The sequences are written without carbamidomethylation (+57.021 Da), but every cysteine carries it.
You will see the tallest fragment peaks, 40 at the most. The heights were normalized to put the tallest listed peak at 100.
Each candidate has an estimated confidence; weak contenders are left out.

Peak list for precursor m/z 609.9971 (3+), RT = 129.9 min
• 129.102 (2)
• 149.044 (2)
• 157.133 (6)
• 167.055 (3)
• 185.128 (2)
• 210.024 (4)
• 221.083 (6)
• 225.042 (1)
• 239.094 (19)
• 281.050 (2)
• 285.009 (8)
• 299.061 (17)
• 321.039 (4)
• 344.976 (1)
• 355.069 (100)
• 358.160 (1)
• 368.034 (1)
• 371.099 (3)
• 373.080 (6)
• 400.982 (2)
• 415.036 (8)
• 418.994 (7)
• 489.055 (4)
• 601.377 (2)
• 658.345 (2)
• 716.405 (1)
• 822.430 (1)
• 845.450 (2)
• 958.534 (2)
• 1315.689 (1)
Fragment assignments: 601.377 (y5), 716.405 (y6), 845.450 (y7), 958.534 (y8), 1315.689 (y11), 658.345 (y11++), 822.430 (y14++), 185.128 (b2), 129.102 (y1-H2O), 157.133 (a2)
Ranked matches: {"ALNTIDELIEDIRQGK": "fairly confident, 90%"}
PTMs: none; Mass error: -2.4 ppm; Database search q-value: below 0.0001; Neutral mass: 1826.969 Da; Residues whose order the peaks leave open: A1-L2, N3-I5, D6-L8, I12-K16

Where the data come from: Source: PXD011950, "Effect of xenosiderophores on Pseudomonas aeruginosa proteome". The sample is from Pseudomonas aeruginosa PAO1. The protease used was trypsin. Instrument | Q Exactive.